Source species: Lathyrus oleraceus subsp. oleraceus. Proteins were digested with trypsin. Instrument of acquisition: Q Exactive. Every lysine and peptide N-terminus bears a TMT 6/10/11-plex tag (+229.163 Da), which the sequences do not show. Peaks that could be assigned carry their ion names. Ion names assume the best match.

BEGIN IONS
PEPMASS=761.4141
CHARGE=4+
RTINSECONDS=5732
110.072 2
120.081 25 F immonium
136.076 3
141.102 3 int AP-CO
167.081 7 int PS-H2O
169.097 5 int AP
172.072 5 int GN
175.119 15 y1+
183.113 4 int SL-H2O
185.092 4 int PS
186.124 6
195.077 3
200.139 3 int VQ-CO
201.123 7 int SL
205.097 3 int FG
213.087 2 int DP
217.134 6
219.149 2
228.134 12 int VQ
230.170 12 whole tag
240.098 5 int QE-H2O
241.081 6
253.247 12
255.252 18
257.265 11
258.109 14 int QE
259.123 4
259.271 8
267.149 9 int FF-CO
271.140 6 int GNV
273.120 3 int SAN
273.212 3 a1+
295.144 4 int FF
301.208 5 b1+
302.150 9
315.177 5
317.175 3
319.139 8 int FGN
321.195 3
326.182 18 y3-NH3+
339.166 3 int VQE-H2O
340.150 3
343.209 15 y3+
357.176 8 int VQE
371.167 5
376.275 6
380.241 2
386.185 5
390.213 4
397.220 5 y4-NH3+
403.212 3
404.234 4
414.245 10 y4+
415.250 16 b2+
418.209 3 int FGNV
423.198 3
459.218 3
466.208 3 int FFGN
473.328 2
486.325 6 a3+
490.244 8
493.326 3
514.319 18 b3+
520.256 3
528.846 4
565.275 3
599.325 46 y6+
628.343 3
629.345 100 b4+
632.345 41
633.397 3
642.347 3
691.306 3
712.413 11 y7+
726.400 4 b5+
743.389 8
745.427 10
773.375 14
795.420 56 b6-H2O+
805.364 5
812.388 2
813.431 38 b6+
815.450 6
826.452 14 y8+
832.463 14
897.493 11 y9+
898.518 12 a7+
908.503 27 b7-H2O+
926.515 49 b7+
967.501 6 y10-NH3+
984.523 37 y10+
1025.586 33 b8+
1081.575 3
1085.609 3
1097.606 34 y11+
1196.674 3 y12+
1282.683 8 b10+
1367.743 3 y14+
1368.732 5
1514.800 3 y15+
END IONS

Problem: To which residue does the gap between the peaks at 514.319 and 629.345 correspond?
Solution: That is a gap of 115.026, so it matches aspartate (D) (residue mass 115.027).

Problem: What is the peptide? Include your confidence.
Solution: ANVDPSLVQEVFFGNVLSANLGQAPAR
Estimated confidence: 99%
Close rivals: none found

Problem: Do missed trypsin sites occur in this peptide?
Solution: Count: 0.

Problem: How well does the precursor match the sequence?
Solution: From the calculated m/z, 761.4107, an error of +4.5 ppm follows.

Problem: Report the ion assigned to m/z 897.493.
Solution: m/z 897.493 is y9+: the last 9 residues (ANLGQAPAR), charge 1+.

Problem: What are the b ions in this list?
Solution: b1, b2, b3, b4, b5, b6, b7, b8 and b10.